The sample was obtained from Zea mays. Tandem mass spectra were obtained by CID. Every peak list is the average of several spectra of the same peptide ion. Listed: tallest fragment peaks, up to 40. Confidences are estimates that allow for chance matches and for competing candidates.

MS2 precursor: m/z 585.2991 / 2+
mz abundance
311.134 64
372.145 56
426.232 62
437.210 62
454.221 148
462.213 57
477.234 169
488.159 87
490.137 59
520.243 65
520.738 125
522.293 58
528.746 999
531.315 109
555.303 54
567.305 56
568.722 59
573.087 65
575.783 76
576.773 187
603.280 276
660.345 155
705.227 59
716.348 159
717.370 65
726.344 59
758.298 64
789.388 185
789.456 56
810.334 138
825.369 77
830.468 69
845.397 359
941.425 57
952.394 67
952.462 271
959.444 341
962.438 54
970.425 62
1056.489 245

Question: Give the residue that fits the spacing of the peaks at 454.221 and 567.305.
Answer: They sit 113.084 apart, and that matches leucine or isoleucine (L/I) (residue mass 113.084).

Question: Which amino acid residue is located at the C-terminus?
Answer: Arginine (R)

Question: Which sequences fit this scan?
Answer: IPNELNQEGR
Confidence: confident, 99%
Alternatives: none found

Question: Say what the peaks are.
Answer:
int. NQE	372.145
a4	426.232
b4	454.221
y9-NH3++	520.243
y9++	528.746
b5	567.305
precursor-NH3++	576.773
y5	603.280
y6	716.348
y7	845.397
y8-H2O	941.425
y8	959.444
y9	1056.489

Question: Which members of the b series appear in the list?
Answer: b4 and b5.